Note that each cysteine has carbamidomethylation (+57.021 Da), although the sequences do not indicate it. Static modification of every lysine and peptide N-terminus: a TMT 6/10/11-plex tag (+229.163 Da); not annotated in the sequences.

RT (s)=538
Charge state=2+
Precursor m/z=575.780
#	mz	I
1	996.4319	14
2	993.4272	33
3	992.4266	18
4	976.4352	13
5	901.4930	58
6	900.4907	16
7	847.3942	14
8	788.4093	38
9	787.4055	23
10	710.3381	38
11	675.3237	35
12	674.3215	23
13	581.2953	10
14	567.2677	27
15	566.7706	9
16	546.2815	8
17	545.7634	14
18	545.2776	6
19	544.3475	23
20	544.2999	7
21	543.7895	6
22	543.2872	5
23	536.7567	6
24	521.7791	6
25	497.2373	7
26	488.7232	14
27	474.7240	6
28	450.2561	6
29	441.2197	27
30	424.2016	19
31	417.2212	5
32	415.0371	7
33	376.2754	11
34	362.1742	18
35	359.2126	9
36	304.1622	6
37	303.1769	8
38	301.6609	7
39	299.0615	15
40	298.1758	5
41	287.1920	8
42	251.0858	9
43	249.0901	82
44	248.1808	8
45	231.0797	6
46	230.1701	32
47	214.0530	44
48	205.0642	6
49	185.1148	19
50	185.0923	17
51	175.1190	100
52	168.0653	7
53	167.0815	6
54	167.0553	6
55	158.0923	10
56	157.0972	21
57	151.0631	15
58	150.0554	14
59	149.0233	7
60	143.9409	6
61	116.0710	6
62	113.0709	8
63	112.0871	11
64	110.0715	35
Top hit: GYMEHER (99%)
Elemental formula: C46[13C]4H76N13[15N]O15S
Theoretical neutral mass: 1149.5440 Da
Intensity explained: 34%
Backbone bonds with an ion: 6 of 6
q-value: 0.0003
Source protein: LemA family protein (DQK91_17730, A0A6P1ZCA9)
Species: Oceanidesulfovibrio marinus
Observed mass: 1149.545 Da
Residues the ladder does not order: none
Annotated peaks:
  110.0715 immonium H
  112.0871 immonium R-NH3
  158.0923 y1-NH3
  175.1190 y1
  230.1701 cleaved tag
  287.1920 b1
  304.1622 y2
  424.2016 b5++
  441.2197 y3
  450.2561 b2
  488.7232 b6++
  566.7706 prec-H2O++
  567.2677 prec-NH3++
  581.2953 b3
  710.3381 b4
  847.3942 b5
  976.4352 b6

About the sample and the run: Sample source (organism): Oceanidesulfovibrio marinus. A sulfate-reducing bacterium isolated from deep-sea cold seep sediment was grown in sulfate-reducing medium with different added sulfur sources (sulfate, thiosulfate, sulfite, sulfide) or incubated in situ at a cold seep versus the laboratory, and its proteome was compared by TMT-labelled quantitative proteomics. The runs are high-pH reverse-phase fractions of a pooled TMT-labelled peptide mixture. The sample: run type: fraction series; strain: CS1; material: cells. The peptides come from proteins digested with trypsin. Measured on Q Exactive Plus (HCD).